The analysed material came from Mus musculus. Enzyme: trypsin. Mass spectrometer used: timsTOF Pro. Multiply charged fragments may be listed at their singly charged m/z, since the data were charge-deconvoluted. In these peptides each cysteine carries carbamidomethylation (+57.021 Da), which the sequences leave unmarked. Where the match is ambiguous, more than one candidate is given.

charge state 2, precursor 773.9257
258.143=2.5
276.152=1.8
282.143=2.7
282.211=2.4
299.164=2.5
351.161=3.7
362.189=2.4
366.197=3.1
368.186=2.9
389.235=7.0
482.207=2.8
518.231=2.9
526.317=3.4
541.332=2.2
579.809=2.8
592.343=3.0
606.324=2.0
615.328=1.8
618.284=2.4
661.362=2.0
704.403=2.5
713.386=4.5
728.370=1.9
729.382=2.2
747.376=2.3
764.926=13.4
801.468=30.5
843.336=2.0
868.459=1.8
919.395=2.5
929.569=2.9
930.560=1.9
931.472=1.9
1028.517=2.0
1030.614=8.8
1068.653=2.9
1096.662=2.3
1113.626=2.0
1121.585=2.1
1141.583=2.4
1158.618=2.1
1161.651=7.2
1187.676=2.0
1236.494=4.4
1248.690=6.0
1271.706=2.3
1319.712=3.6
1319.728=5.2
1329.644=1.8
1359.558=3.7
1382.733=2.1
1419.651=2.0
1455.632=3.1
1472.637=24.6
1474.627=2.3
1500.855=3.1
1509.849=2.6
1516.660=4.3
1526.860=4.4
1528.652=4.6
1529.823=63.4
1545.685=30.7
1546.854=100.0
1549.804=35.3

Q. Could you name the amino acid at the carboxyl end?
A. K (lysine).

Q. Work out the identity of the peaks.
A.
mz,ion
276.15,y2+
389.24,y3+
801.47,y7+
929.57,y8+
1030.61,y9+
1161.65,y10+
1248.69,y11+
1319.73,y12+
618.28,b6+
1158.62,b11+
579.81,b11++
1271.71,b12+
258.14,y2-H2O+
282.14,b3-NH3+
368.19,b4-H2O+
728.37,b7-H2O+
1028.52,b10-NH3+
1141.58,b11-NH3+
1382.73,b13-H2O+
764.93,precursor-H2O++
1546.85,precursor+

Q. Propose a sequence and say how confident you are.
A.
  QVASMTKPTTIIEK | 0.99

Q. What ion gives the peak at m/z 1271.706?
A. The signal at m/z 1271.706 corresponds to b12+, namely the first 12 residues (QVASMTKPTTII), charge 1+.

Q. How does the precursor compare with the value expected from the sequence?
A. The calculated value is m/z 773.9291, and the resulting error is -4.4 ppm.

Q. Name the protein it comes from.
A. Fatty acid-binding protein, heart (Fabp3, P11404), residues 32 to 45.